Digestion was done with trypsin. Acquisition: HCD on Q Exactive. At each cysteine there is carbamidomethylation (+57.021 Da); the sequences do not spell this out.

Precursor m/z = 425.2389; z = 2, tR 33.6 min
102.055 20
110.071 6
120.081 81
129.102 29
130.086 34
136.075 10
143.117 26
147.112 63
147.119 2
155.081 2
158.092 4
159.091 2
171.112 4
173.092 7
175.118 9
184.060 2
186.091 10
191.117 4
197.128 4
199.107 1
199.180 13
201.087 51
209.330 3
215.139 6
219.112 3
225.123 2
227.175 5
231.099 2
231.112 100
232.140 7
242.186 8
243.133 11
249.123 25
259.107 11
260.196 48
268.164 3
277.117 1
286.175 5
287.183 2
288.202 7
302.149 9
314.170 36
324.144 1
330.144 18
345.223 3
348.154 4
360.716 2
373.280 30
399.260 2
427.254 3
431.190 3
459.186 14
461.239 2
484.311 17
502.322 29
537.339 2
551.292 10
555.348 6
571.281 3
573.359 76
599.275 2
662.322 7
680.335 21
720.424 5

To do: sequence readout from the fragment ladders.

The precursor ion (m/z 425.2389, charge 2+) has a neutral mass of 848.463 Da.

y ions in order from the C-terminus, measured from water plus a proton (19.018):
y1 147.112: +128.094 = K
y2 260.196: +113.084 = L/I
y3 373.280: +113.084 = L/I
y4 502.322: +129.042 = E
y5 573.359: +71.037 = A
y6 720.424: +147.065 = F
What remains between the final y ion and the whole peptide (MH+)? 129.05 = E

The b-ion series, read from the N-terminus, with a start of 1.007 (one proton):
b2 277.117: +276.110 = a gap that may be E + F (this step gives no order)
b3 348.154: +71.037 = A

Match: EFAELIK, calculated mass 848.464 Da. Note that the steps do not separate L from I.

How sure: 99%
Interpreted peaks:
y1: 147.11
y2: 260.20
y3: 373.28
y4: 502.32
y5: 573.36
y5 2+: 287.18
y6: 720.42
y6 2+: 360.72
b2: 277.12
b3: 348.15
y1-H2O: 129.10
y1-NH3: 130.09
y2-H2O: 242.19
y4-H2O: 484.31
y5-H2O: 555.35
b2-H2O: 259.11
b3-H2O: 330.14
b4-H2O: 459.19
a1: 102.06
a2: 249.12
internal-AE-CO: 173.09
internal-FA-CO: 191.12
internal-LI-CO: 199.18
internal-AE: 201.09
internal-EL-CO: 215.14
internal-FA: 219.11
internal-EL-H2O: 225.12
internal-LI: 227.18
internal-EL: 243.13
internal-AEL: 314.17
internal-AELI: 427.25
internal-FAEL: 461.24
imm. F: 120.08